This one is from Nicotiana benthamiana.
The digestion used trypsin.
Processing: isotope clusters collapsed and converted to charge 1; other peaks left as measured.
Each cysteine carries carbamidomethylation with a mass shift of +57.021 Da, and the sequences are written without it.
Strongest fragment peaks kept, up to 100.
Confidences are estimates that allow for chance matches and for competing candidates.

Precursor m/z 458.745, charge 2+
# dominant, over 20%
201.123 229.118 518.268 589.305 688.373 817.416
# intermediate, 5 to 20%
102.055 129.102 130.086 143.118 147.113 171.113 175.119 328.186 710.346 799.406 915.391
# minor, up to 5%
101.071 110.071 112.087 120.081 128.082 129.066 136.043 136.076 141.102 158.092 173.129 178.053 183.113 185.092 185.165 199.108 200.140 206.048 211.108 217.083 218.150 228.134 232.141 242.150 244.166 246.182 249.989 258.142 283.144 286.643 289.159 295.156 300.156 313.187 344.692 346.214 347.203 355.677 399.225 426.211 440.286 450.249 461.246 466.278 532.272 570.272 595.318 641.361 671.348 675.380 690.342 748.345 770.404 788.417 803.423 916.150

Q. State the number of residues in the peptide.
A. 9 residues in total.

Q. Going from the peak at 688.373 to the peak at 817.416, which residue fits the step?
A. gap=129.043; residue=glutamate (E); residue mass=129.043

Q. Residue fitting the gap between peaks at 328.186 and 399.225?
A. The peaks are 71.039 apart, matching alanine (A) with residue mass 71.037.

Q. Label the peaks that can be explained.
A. 101.071 = AG-CO internal, 102.055 = imm(E), 112.087 = imm(R-NH3), 129.066 = AG internal, 143.118 = VA-CO internal, 158.092 = y1-NH3, 171.113 = VA internal, 175.119 = y1, 201.123 = a2, 211.108 = b2-H2O, 228.134 = VAG internal, 229.118 = b2, 286.643 = y6-NH3++, 295.156 = y6++, 300.156 = EVA internal, 328.186 = b3, 344.692 = y7++, 347.203 = y3, 399.225 = b4, 461.246 = y4, 518.268 = y5, 589.305 = y6, 671.348 = y7-NH3, 688.373 = y7, 799.406 = y8-H2O, 817.416 = y8

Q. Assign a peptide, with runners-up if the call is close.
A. VEVAGNATR (99%)

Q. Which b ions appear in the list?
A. b2, b3 and b4.

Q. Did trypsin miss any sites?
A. No, none.

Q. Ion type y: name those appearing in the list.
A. y1, y3, y4, y5, y6, y7 and y8.

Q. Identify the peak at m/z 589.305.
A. The ion y6 gives the peak at m/z 589.305; it corresponds to the last 6 residues (AGNATR), charge 1+.